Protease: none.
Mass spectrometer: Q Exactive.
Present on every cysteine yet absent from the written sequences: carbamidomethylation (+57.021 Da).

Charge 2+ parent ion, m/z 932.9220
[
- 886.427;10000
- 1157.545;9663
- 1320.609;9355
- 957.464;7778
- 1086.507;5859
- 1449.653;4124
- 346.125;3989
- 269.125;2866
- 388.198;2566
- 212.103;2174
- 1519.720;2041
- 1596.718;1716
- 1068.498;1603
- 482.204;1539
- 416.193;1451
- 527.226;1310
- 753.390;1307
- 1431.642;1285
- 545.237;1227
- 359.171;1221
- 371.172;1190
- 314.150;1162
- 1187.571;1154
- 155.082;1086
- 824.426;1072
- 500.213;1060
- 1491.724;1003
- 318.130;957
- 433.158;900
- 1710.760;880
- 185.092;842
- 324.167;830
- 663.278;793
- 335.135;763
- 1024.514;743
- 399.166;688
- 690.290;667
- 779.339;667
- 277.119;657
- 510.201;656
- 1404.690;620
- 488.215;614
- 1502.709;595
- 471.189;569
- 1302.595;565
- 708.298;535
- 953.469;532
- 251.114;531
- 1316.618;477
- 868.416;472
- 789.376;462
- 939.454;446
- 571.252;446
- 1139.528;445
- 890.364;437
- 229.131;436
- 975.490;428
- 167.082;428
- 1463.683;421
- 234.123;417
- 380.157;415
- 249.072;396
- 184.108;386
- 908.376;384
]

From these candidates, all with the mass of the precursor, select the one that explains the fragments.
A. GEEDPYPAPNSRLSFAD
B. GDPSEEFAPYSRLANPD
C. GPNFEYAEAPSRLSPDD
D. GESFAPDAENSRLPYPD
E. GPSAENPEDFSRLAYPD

C (GPNFEYAEAPSRLSPDD).

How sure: 99%
Ion assignments: b2 at 155.082, int(PS-H2O) at 167.082, int(PN-CO) at 184.108, int(PS) at 185.092, int(PN) at 212.103, y2 at 249.072, b3-H2O at 251.114, b3 at 269.125, int(FE) at 277.119, y3 at 346.125, int(PNF) at 359.171, a4 at 388.198, b4-NH3 at 399.166, b4 at 416.193, y4 at 433.158, int(PNFE) at 488.215, b5-H2O at 527.226, b5 at 545.237, b6-H2O at 690.290, b6 at 708.298, b7 at 779.339, y7 at 789.376, y8-H2O at 868.416, y8 at 886.427, b8-H2O at 890.364, b8 at 908.376, y9-H2O at 939.454, y9 at 957.464, y10-H2O at 1068.498, y10 at 1086.507, y11-H2O at 1139.528, y11 at 1157.545, y12 at 1320.609, y13-H2O at 1431.642, y13 at 1449.653, a14 at 1491.724, b14 at 1519.720, y14 at 1596.718, y15 at 1710.760